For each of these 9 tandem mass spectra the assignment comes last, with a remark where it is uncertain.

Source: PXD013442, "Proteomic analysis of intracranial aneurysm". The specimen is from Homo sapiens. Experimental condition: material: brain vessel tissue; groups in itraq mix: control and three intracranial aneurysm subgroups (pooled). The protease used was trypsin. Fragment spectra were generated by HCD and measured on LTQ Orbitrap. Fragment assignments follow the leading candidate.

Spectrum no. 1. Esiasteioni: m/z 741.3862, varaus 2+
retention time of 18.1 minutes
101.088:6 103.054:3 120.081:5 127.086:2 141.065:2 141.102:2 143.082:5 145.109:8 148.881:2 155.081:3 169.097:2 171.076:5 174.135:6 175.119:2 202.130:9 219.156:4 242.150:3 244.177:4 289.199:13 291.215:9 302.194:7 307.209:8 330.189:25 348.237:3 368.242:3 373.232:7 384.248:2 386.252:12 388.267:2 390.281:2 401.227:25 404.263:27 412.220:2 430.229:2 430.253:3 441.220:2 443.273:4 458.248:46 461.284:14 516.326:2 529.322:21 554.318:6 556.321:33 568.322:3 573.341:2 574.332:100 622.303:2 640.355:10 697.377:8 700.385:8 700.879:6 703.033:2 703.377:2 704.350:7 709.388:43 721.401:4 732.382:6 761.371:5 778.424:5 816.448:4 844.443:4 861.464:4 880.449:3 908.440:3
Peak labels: 120.081 is imm F; 143.082 is int. P[Oxidation]G-CO; 145.109 is cleaved tag; 171.076 is int. P[Oxidation]G; 174.135 is a(1); 202.130 is b(1); 291.215 is y(1); 302.194 is a(2); 330.189 is b(2); 373.232 is a(3); 386.252 is y(2)-H2O; 401.227 is b(3); 404.263 is y(2); 430.253 is a(4); 441.220 is b(4)-NH3; 443.273 is y(3)-H2O; 458.248 is b(4); 461.284 is y(3); 556.321 is y(4)-H2O; 574.332 is y(4); 640.355 is b(6)-CH4SO; 697.377 is b(7)-CH4SO; 704.350 is b(6); 709.388 is p-CH4SO^2+; 721.401 is y(5); 732.382 is p-H2O^2+; 761.371 is b(7); 778.424 is y(6); 844.443 is b(8)-CH4SO; 861.464 is y(7)-CH4SO; 880.449 is a(8); 908.440 is b(8)
Proposed peptide: [iTRAQ4plex]-GQAGVM[Oxidation]GFP[Oxidation]GP[Oxidation]K[iTRAQ4plex]
Estimated probability: 75%
Other contenders: none found
Neutral mass: 1480.758 Da

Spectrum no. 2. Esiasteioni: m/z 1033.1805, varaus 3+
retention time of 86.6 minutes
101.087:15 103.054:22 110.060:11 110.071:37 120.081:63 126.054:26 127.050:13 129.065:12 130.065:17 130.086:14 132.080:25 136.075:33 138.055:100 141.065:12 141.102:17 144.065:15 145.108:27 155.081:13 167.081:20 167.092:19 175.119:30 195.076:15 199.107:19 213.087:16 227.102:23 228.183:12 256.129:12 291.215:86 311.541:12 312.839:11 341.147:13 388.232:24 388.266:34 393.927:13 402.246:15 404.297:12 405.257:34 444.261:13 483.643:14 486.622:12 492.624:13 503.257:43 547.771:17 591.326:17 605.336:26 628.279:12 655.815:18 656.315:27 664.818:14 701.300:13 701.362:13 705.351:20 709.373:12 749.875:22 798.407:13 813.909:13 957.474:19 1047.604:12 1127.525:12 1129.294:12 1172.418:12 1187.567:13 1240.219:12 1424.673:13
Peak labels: 110.071 is imm H; 120.081 is imm F; 136.075 is imm Y; 145.108 is cleaved tag; 291.215 is y(1); 388.232 is y(2)-NH3; 405.257 is y(2); 503.257 is b(3); 547.771 is b(8)^2+; 605.336 is y(4); 655.815 is b(10)-H2O^2+; 656.315 is b(10)-NH3^2+; 664.818 is b(10)^2+; 701.362 is b(5); 705.351 is b(11)-H2O^2+; 749.875 is b(12)^2+; 813.909 is b(13)^2+; 957.474 is b(7)
Proposed peptide: [iTRAQ4plex]-TQEPTQQHFSVAQVFLNNYDAENK[iTRAQ4plex] via the M+1 peak
Estimated probability: 85%
Other contenders: none found
Formula: C131[13C]6H206N36[15N]2O44; Monoisotopic mass: 3095.5192 Da; Source protein: Myeloblastin (PRTN3, P24158); Protein's organism: Homo sapiens; Neutral mass: 3096.520 Da (M+1 peak)

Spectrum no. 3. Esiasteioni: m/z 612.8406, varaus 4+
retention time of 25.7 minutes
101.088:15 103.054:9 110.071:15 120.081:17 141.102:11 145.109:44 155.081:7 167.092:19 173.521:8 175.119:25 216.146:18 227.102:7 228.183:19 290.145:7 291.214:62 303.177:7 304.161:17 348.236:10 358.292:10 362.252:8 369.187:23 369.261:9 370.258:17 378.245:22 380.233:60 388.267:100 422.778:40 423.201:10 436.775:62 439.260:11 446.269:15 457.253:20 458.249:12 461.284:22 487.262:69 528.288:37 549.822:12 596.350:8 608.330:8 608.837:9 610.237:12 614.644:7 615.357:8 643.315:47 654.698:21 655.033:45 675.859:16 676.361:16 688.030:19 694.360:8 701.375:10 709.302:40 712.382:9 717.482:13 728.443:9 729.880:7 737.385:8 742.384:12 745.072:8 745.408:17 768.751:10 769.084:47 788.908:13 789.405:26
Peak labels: 145.109 is cleaved tag; 216.146 is b(1); 291.214 is y(1); 370.258 is y(2)-H2O; 380.233 is b(5)^2+; 388.267 is y(2); 436.775 is b(6)^2+; 446.269 is y(5)^2+; 487.262 is b(4); 549.822 is b(8)^2+; 654.698 is y(13)^3+; 655.033 is y(13)^3+ isotope; 675.859 is y(9)^2+; 676.361 is y(9)^2+ isotope; 694.360 is b(10)^2+; 717.482 is y(4); 729.880 is b(11)^2+; 745.072 is y(16)^3+; 745.408 is y(16)^3+ isotope; 788.908 is y(11)^2+
Proposed peptide: [iTRAQ4plex]-AVGDK[iTRAQ4plex]LPEC[Carbamidomethyl]EAVC[Propionamide]GK[iTRAQ4plex]PK[iTRAQ4plex]
Estimated probability: 90%
Other contenders: none found
Formula: C95[13C]12H182N26[15N]4O30S2; Monoisotopic mass: 2447.3364 Da; Precursor mass error: -1.2 ppm; Neutral mass: 2447.333 Da

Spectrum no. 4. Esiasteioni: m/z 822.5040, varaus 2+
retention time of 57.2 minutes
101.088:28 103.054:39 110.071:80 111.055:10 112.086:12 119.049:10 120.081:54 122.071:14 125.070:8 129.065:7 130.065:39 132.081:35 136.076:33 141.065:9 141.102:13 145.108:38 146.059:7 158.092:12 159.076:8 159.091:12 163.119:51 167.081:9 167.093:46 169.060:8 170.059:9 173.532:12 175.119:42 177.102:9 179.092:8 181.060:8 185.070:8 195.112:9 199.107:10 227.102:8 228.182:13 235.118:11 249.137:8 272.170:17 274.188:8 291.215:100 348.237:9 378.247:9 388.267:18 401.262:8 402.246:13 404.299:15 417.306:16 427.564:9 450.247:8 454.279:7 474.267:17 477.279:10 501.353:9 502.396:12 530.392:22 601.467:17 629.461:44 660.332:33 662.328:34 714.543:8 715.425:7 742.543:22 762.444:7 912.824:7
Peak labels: 112.086 is imm R-NH3; 145.108 is cleaved tag; 158.092 is y(1)-NH3; 175.119 is y(1); 417.306 is b(1); 474.267 is y(3); 502.396 is a(2); 530.392 is b(2); 601.467 is a(3); 629.461 is b(3); 660.332 is y(5); 714.543 is a(4); 742.543 is b(4)
Proposed peptide: [iTRAQ4plex]-K[iTRAQ4plex]LVILEGELE[Carbamidomethyl]R
Estimated probability: 70%
Other contenders: none found
Neutral mass: 1642.993 Da

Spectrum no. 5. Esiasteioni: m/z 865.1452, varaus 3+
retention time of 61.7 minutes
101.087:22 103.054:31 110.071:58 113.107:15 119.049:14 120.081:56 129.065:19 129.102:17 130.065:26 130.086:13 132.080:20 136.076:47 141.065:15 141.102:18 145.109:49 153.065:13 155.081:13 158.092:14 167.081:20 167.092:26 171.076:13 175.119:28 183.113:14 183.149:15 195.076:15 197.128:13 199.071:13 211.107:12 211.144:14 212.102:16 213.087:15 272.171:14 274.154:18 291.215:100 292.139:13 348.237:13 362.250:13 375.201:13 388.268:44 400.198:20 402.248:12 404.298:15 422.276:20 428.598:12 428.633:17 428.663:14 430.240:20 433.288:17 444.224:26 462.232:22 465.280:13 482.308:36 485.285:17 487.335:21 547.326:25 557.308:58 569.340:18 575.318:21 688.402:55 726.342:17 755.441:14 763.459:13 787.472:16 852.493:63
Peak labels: 110.071 is imm H; 145.109 is cleaved tag; 158.092 is y(1)-NH3; 175.119 is y(1); 274.154 is b(1); 375.201 is b(2); 444.224 is b(3)-H2O; 462.232 is b(3); 465.280 is y(4)-NH3; 482.308 is y(4); 557.308 is b(4)-H2O; 569.340 is y(5); 575.318 is b(4); 688.402 is b(5); 755.441 is y(7); 787.472 is b(6); 852.493 is y(8)
Proposed peptide: [iTRAQ4plex]-ETSLIVTIQGSGSSHVPSVSPPIR via the M+1 peak
Estimated probability: 90%
Other contenders: none found
Formula: C110[13C]3H190N31[15N]O37; Monoisotopic mass: 2591.4041 Da; Source protein: Basement membrane-specific heparan sulfate proteoglycan core protein (HSPG2, P98160); Protein's organism: Homo sapiens; Neutral mass: 2592.414 Da (M+1 peak)

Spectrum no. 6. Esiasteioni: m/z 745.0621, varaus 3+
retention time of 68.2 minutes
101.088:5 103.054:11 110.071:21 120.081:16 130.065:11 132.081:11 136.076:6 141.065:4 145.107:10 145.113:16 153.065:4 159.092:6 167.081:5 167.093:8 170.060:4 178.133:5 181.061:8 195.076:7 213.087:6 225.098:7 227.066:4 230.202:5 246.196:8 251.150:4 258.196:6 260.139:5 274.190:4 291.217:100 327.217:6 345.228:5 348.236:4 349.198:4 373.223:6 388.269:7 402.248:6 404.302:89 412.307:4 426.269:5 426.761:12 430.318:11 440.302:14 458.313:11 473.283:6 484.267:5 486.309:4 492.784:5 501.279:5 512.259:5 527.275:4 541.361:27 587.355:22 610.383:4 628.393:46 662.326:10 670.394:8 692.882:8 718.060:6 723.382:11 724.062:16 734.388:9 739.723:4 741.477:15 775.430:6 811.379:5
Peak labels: 110.071 is imm H; 225.098 is int. SH; 230.202 is a(1); 251.150 is int. HL; 258.196 is b(1); 274.190 is y(1)-NH3; 291.217 is y(1); 327.217 is b(2)-H2O; 345.228 is b(2); 404.302 is y(2); 426.269 is y(6)-H2O^2+; 426.761 is y(6)-NH3^2+; 430.318 is a(3); 440.302 is b(3)-H2O; 458.313 is b(3); 484.267 is y(7)-NH3^2+; 492.784 is y(7)^2+; 541.361 is y(3); 587.355 is b(4); 610.383 is y(4)-H2O; 628.393 is y(4); 670.394 is b(5)-CH4SO; 692.882 is y(11)^2+; 734.388 is b(5); 741.477 is y(5)
Proposed peptide: [iTRAQ4plex]-ISIEM[Oxidation]N[Deamidated]GTLEDQLSHLK[iTRAQ4plex]
Estimated probability: 50%
Other contenders: [iTRAQ4plex]-ISIEM[Oxidation]NGTLEDQLSHLK[iTRAQ4plex] via the M+1 peak, probability 40%
Source protein: Alpha-actinin-4 (ACTN4, O43707); Protein's organism: Homo sapiens; Neutral mass: 2232.164 Da

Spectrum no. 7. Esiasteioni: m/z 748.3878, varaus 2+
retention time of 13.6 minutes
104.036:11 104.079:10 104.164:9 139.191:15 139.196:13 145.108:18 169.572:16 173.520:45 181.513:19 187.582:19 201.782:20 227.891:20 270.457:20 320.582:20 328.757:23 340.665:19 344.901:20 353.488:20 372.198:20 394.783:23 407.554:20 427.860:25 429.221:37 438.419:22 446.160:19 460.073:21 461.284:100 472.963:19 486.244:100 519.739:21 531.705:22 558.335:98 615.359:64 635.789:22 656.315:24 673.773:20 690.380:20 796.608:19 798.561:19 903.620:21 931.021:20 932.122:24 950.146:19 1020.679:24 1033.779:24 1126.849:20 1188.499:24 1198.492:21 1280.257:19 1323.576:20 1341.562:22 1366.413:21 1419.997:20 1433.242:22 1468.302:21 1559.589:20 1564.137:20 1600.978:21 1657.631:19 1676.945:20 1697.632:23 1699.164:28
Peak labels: 145.108 is cleaved tag; 372.198 is b(3); 429.221 is b(4); 461.284 is y(3); 486.244 is b(5); 558.335 is y(4); 615.359 is y(5); 656.315 is b(7)
Proposed peptide: [iTRAQ4plex]-GGP[Oxidation]GGP[Oxidation]GPQGPP[Oxidation]GK[iTRAQ4plex]
Estimated probability: 70%
Other contenders: none found
Neutral mass: 1494.761 Da

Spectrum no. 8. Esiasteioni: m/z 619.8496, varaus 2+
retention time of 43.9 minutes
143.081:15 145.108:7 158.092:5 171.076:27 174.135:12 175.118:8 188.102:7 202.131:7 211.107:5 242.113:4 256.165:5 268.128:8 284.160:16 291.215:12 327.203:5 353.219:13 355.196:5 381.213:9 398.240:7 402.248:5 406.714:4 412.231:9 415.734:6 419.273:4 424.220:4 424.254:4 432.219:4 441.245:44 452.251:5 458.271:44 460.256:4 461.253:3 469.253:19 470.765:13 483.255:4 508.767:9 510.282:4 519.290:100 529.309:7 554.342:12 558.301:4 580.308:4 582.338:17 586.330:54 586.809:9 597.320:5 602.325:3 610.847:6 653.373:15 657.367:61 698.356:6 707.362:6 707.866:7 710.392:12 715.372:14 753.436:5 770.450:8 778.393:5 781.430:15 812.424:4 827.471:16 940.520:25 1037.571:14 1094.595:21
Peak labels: 143.081 is int. P[Oxidation]G-CO; 145.108 is cleaved tag; 158.092 is y(1)-NH3; 171.076 is int. P[Oxidation]G; 174.135 is a(1); 175.118 is y(1); 202.131 is b(1); 211.107 is int. PP[Oxidation]; 242.113 is int. GAP[Oxidation]; 268.128 is int. PP[Oxidation]G; 284.160 is int. P[Oxidation]GL; 355.196 is int. P[Oxidation]GLA; 381.213 is int. PP[Oxidation]GL; 412.231 is b(3); 441.245 is y(4)-NH3; 452.251 is int. PP[Oxidation]GLA; 458.271 is y(4); 469.253 is b(4); 470.765 is y(10)^2+; 483.255 is int. P[Oxidation]GLAGA; 519.290 is y(11)^2+; 529.309 is y(5); 554.342 is a(5); 582.338 is b(5); 586.330 is y(6); 610.847 is p-H2O^2+; 653.373 is b(6); 657.367 is y(7); 710.392 is b(7); 753.436 is a(8); 770.450 is y(8); 781.430 is b(8); 827.471 is y(9); 940.520 is y(10); 1037.571 is y(11)
Proposed peptide: [iTRAQ4plex]-GPP[Oxidation]GLAGAP[Oxidation]GLR
Estimated probability: 75%
Other contenders: none found
Neutral mass: 1237.685 Da

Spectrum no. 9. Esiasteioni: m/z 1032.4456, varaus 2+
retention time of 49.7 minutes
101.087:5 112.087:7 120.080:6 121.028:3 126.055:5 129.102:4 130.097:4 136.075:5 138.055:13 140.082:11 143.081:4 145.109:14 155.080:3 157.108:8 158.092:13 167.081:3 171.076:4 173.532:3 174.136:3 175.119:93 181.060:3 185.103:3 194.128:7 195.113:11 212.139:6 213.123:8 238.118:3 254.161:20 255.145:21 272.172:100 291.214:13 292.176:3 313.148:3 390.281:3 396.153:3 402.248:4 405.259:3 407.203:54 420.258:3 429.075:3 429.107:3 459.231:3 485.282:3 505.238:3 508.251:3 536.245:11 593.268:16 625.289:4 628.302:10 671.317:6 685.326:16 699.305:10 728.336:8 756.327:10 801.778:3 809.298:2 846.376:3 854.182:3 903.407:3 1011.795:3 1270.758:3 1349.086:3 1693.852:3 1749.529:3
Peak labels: 112.087 is imm R-NH3; 120.080 is imm F; 136.075 is imm Y; 145.109 is cleaved tag; 155.080 is int. PG; 157.108 is y(1)-H2O; 158.092 is y(1)-NH3; 175.119 is y(1); 254.161 is y(2)-H2O; 255.145 is y(2)-NH3; 272.172 is y(2); 292.176 is b(1); 313.148 is int. APGS; 407.203 is b(2); 593.268 is b(3); 628.302 is y(6); 728.336 is a(4); 756.327 is b(4); 903.407 is b(5)
Proposed peptide: [iTRAQ4plex]-FDE[Carbamidomethyl]YFSQSC[Carbamidomethyl]APGSDPR
Estimated probability: 55%
Other contenders: [iTRAQ4plex]-FDEYFSQSC[Carbamidomethyl]APGSD[Carbamidomethyl]PR, probability 15%
Neutral mass: 2062.877 Da